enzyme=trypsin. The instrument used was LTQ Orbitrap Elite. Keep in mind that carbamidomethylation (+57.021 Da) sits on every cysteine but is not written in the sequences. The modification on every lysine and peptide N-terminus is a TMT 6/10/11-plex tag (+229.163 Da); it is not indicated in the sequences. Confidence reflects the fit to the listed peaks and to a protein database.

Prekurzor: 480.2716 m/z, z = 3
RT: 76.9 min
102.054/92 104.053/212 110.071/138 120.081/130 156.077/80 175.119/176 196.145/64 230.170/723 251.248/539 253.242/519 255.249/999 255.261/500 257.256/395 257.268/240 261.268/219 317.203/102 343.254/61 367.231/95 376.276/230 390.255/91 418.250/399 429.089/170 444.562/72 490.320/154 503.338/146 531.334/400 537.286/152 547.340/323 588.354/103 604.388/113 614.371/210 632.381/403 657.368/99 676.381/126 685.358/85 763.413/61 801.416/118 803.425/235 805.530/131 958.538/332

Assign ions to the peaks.
- imm E, 102.054
- imm M, 104.053
- intact tag, 230.170
- b1+, 317.203
- y1+, 376.276
- a2+, 390.255
- b2+, 418.250
- y2+, 490.320
- a3+, 503.338
- b3+, 531.334
- y3+, 547.340
- a4+, 604.388
- b4-H2O+, 614.371
- b4+, 632.381
- y4+, 676.381

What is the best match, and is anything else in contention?
#1 STLTMEGNK, probability 0.99

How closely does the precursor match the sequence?
Expected m/z 480.2707; deviation +1.8 ppm.

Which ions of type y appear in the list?
y1, y2, y3 and y4.

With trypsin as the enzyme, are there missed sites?
Missed sites: 0.